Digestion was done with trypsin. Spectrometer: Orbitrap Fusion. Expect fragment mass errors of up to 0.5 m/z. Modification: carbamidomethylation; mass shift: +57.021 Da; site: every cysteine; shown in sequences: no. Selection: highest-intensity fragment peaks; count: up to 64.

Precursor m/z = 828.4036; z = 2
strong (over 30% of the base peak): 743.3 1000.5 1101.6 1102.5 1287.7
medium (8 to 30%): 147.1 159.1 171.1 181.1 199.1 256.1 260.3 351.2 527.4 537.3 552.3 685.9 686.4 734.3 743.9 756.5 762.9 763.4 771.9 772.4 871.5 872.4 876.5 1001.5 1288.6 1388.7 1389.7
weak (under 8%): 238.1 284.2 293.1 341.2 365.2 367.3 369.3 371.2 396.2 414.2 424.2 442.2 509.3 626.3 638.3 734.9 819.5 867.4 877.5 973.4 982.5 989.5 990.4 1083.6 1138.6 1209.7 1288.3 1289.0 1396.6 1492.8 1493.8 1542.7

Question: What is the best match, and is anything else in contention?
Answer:
  IGPTWTEDGFYEIK [99%]

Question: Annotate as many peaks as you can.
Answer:
1101.6  y(9)
1287.7  y(10)
743.3  y(12) 2+
1102.5  y(9) isotope
1000.5  y(8)
871.5  y(7)
1388.7  y(11)
771.9  y(13) 2+
756.5  y(6)
260.3  y(2)
1001.5  y(8) isotope
351.2  b(4)-H2O
1389.7  y(11) isotope
762.9  y(13)-H2O 2+
171.1  b(2)
527.4  a(5)
552.3  y(4)
685.9  y(11)-H2O 2+
872.4  y(7) isotope
159.1  immonium W
147.1  y(1)
734.3  y(12)-H2O 2+
537.3  b(5)-H2O
1542.7  y(13)
1493.8  b(13)-NH3 isotope
982.5  y(8)-H2O
1492.8  b(13)-NH3
1083.6  y(9)-H2O
1396.6  b(12)
638.3  b(6)-H2O
371.2  y(3)-H2O
369.3  b(4)
341.2  a(4)
819.5  parent-H2O 2+

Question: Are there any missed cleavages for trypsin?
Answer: Missed sites: 0.

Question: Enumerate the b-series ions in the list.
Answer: b2, b4 and b12.

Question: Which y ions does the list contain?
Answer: y1, y2, y4, y6, y7, y8, y9, y10, y11, y12 and y13.

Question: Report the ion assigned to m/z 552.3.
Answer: m/z: 552.3 | Ion: y(4) | Description: the last 4 residues (YEIK), charge 1+